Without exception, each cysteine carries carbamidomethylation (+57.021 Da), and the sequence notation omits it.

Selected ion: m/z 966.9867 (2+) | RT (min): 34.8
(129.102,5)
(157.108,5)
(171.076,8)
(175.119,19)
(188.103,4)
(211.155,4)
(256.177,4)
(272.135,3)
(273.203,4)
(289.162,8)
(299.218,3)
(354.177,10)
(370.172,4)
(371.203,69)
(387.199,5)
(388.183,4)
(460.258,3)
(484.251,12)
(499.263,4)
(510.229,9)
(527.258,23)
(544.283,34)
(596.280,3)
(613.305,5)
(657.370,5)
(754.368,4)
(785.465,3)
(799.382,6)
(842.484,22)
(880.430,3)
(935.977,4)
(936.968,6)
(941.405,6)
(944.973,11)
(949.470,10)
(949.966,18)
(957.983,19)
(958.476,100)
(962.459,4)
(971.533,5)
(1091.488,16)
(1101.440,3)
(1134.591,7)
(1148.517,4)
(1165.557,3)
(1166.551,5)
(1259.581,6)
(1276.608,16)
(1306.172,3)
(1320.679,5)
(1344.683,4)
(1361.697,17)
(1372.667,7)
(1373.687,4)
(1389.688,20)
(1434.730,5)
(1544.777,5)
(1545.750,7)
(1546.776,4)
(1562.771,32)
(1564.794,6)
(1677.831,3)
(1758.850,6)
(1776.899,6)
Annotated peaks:
175.119  y1 +R
289.162  y2 +N
544.283  y5 +PGT
657.370  y6 +I
785.465  y7 +K
842.484  y8 +G
971.533  y9 +E
1134.591  y10 +Y
1320.679  y11 +W
1434.730  y12 +N
1562.771  y13 +Q
256.177  b2 +RV
371.203  b3 +D
499.263  b4 +Q
613.305  b5 +N
799.382  b6 +W
962.459  b7 +Y
1091.488  b8 +E
1148.517  b9 +G
1276.608  b10 +K
1389.688  b11 +I
1758.850  b15
157.108  y1-H2O
272.135  y2-NH3
527.258  y5-NH3
1544.777  y13-H2O
1545.750  y13-NH3
880.430  y15-NH3++
354.177  b3-NH3
596.280  b5-NH3
1259.581  b10-NH3
1372.667  b11-NH3
1361.697  a11
957.983  precursor-H2O++
958.476  precursor-NH3++
370.172  internal-PGTN
Leading candidate: RVDQNWYEGKIPGTNR, high
Mods: none
Precursor mass error: -0.7 ppm
Cleavages seen: 12 of 15
Order not shown by the fragments: R1-V2, P12-T14

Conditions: The sample was taken from Homo sapiens. Sample conditions: clinical group: histologically normal; time: fetal; material: heart; extract: basic reversed-phase peptide fractionation; method: basic reversed-phase fractionation, LTQ Orbitrap Elite; fraction: 01. The sample was digested using trypsin. MS2 fragmentation method: HCD.